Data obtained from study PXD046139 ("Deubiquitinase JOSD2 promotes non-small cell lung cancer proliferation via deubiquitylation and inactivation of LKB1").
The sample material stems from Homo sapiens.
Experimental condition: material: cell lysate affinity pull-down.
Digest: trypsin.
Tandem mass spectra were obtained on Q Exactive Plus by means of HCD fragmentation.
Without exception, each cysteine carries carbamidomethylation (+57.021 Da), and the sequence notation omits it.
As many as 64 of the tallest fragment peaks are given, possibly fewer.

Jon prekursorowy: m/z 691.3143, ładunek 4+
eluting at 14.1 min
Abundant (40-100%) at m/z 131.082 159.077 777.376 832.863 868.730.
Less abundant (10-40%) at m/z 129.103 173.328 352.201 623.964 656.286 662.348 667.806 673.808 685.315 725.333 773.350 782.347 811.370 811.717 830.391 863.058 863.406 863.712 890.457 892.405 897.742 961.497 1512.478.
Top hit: ASN[Deamidated]GNARPETVTNDDEEALDEETKR
Chance of being right: 30%
Competing matches: ASNGN[Deamidated]ARPETVTNDDEEALDEETKR (5%)
Precursor neutral mass: 2761.228 Da
Annotation (best match): a2 (131.082) | b2 (159.077) | y5 (662.348) | y11^2+ (667.806) | y12^2+ (725.333) | y20^3+ (773.350) | y6 (777.376) | y13^2+ (782.347) | y21^3+ (811.370) | y22^3+ (830.391) | y14^2+ (832.863) | y23^3+ (868.730) | y7 (890.457) | y24^3+ (897.742) | y8 (961.497)